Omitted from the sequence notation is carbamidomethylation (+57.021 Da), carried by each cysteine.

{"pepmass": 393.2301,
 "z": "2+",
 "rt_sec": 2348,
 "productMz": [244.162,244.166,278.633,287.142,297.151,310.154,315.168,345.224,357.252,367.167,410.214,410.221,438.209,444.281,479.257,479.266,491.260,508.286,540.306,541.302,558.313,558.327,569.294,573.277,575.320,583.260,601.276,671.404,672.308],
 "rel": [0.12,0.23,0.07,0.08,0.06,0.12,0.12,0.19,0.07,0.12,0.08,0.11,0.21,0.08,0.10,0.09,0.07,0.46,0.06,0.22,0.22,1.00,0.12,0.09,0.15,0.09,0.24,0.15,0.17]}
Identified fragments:
y2 +PK: 244.166
y3 +L: 357.252
y4 +S: 444.281
y5 +N: 558.327
y6 +L: 671.404
y5-H2O: 540.306
y5-NH3: 541.302
internal-LNS: 315.168
Assignment: GGLNSLPK
Match confidence: secure
Next best: nothing close
Mods: none; Chemical formula: C34H60N10O11; Explained intensity: 40%; Observed mass: 784.446 Da
Probably co-isolated: TAHGAYAYLGR [z=3] - b3 310.154, y3 345.224, b5 438.209, y4 508.286, b6 601.276, b7 672.308

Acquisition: The protein sample was treated with trypsin for digestion. Instrument of acquisition: timsTOF HT.